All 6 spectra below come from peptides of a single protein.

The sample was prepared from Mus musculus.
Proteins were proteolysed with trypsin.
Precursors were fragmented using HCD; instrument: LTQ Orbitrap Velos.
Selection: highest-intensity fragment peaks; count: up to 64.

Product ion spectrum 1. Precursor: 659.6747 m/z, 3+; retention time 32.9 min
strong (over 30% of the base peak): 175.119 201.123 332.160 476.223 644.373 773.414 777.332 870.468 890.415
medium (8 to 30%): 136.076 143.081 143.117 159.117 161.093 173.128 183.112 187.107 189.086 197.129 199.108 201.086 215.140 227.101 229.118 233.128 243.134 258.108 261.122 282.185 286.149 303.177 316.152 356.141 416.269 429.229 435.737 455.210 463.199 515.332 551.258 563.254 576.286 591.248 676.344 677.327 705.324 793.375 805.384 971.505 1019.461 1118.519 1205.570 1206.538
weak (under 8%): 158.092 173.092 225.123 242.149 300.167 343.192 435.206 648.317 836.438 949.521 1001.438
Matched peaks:
immonium Y	136.076
y1-17	158.092
a2	161.093
y1	175.119
b2	189.086
y2-17	286.149
y2	303.177
int PYA	332.160
y7^2	435.737
int PEEV	455.210
int PYAM	463.199
y4	515.332
int PYAML	576.286
y5	644.373
int PYAMLE	705.324
y6	773.414
y7	870.468
y8	971.505
Match: STPYAMLELTPEEVIQR
Certainty: 99%

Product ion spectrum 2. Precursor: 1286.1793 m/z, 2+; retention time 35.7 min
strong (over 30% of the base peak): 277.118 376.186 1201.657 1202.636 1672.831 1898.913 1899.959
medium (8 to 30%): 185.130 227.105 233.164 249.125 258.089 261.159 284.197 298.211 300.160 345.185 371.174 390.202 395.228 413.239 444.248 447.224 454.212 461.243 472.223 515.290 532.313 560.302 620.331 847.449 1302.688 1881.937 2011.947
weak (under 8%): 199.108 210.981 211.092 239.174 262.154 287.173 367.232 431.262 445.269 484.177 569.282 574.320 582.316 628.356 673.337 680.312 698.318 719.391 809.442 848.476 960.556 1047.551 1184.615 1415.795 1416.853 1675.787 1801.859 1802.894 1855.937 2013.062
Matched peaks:
a2	249.125
y2	262.154
b2	277.118
int VAL	284.197
int ALL	298.211
int PC(+57.02)L	371.174
b3	376.186
int EVAL	413.239
b4	447.224
int PC(+57.02)LT	472.223
y5-18	515.290
a5	532.313
b5	560.302
y6	620.331
int PEPC(+57.02)LT	698.318
y7	719.391
y9	847.449
y10	960.556
y13-17	1184.615
y13	1201.657
y14	1302.688
y15	1415.795
y19-17	1881.937
Match: FEVALLPEPC(+57.02)LTPGSLGAVSSALSR
Certainty: 99%

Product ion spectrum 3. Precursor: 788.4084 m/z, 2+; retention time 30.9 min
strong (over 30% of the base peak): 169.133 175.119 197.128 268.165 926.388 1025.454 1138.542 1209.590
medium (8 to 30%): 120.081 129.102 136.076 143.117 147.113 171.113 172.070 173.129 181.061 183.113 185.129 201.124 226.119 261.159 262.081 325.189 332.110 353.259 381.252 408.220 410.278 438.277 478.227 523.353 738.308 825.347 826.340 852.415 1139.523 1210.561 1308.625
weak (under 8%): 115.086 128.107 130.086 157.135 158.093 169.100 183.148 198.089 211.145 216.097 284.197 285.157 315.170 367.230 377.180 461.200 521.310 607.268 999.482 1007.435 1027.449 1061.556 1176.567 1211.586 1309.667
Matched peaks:
a2	143.117
int AL-28	157.135
y1-17	158.093
int PV-28	169.133
b2	171.113
int VT-28	173.129
y1	175.119
int VT-18	183.113
int LP-28	183.148
int AL	185.129
int PV	197.128
int VT	201.124
int LP	211.145
b3	268.165
int VAL	284.197
b4	367.230
y3	377.180
int LPVA	381.252
a5	410.278
b5	438.277
y4-17	461.200
y4	478.227
y5	607.268
y6	738.308
y7	825.347
y8	926.388
y9-18	1007.435
y9	1025.454
y10	1138.542
y11	1209.590
y12	1308.625
Match: GLPVALVTSMETSDR
Certainty: 99%

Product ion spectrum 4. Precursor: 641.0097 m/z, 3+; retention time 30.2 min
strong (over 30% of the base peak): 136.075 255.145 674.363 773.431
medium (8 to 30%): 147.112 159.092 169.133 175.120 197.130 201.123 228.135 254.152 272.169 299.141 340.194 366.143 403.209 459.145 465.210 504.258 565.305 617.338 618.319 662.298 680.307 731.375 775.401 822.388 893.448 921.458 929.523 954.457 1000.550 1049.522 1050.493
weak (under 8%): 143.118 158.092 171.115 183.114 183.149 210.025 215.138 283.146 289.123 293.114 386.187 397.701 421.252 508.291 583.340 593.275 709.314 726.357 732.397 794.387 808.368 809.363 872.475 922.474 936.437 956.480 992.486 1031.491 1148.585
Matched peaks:
a2	143.118
y1-17	158.092
b2	171.115
y1	175.120
int LT-18	197.130
int LT	215.138
int VAG	228.135
y2-17	255.145
y2	272.169
y3-17	386.187
y3	403.209
b4	421.252
y4	504.258
b5	508.291
b6	565.305
y5	617.338
y6	674.363
y7	773.431
b8	822.388
b9	921.458
y9	929.523
b10	992.486
y10	1000.550
b11-18	1031.491
b11	1049.522
b12	1148.585
Match: IGLHSGPC(+57.02)VAGVVGLTMPR
Certainty: 99%

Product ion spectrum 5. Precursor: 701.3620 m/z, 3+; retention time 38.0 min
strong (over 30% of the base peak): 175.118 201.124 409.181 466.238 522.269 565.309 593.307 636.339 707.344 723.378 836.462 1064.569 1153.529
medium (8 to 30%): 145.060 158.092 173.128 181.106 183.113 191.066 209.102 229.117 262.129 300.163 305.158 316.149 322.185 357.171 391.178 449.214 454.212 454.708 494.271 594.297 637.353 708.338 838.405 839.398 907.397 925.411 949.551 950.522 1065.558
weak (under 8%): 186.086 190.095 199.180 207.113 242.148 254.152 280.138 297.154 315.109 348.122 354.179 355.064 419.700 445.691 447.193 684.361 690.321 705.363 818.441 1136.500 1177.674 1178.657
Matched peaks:
int GS	145.060
y1-17	158.092
int SL-28	173.128
y1	175.118
a2	181.106
int SL-18	183.113
int AN	186.086
int SL	201.124
b2	209.102
int LD	229.117
b3-18	262.129
b3	280.138
b6^2	297.154
y2-17	305.158
int SLD	316.149
y2	322.185
b7^2	354.179
b4-18	391.178
b4	409.181
b8^2	419.700
y4-17	449.214
b9-18^2	454.212
b9-17^2	454.708
y4	466.238
a5	494.271
b5	522.269
y5	565.309
b6	593.307
y6	636.339
b7-17	690.321
y7-18	705.363
b7	707.344
y7	723.378
y8-18	818.441
y8	836.462
b9-18	907.397
b9	925.411
y9	949.551
y10	1064.569
b11-17	1136.500
b11	1153.529
y11	1177.674
Match: HAAEIANMSLDILSAVGSFR
Certainty: 99%

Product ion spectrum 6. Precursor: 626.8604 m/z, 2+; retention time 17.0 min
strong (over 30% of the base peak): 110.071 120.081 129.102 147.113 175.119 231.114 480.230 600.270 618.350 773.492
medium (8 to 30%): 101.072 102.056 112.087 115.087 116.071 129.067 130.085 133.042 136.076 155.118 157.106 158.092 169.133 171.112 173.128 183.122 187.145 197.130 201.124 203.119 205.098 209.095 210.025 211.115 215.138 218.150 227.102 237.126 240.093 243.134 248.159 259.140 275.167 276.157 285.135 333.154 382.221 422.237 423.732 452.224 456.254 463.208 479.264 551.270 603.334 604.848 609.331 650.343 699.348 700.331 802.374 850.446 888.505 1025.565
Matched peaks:
immonium H	110.071
immonium R-17	112.087
y1-17	158.092
y1	175.119
b2-17	211.115
y2-17	259.140
b7^2	382.221
b8-18^2	423.732
b4-17	463.208
b4	480.230
b5	551.270
prec-17^2	618.350
b6	650.343
y7	773.492
y8	888.505
y9	1025.565
Match: RAHDAVLTLTR
Certainty: 99%

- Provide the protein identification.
  Retinal guanylyl cyclase 1 (Gucy2e, P52785).

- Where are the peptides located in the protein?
  FEVALLPEPCLTPGSLGAVSSALSR (99-123), GLPVALVTSMETSDR (212-226), RAHDAVLTLTR (306-316), STPYAMLELTPEEVIQR (746-762), HAAEIANMSLDILSAVGSFR (948-967), IGLHSGPCVAGVVGLTMPR (980-998).

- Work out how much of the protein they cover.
  The covered part amounts to 107 of 1108 residues (10%).